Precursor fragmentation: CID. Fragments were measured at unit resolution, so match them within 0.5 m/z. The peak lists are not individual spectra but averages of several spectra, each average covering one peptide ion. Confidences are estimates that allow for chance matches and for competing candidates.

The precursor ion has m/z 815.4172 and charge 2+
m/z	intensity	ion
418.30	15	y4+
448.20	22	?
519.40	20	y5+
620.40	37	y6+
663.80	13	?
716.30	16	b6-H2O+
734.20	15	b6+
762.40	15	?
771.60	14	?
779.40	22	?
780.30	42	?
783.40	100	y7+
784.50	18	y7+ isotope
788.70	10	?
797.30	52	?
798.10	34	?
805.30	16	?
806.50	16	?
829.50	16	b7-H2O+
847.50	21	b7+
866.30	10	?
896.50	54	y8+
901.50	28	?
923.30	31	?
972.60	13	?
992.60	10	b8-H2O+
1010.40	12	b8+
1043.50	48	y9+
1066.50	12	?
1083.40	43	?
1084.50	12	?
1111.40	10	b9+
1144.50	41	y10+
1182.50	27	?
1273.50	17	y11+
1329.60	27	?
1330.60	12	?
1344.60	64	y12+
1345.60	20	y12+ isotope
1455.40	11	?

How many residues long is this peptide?
Residue count: 14.

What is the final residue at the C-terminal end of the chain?
It is arginine (R).

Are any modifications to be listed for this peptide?
No, there is none to report.

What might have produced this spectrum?
1) WVAETFIYTTTAAR (prob. 0.99)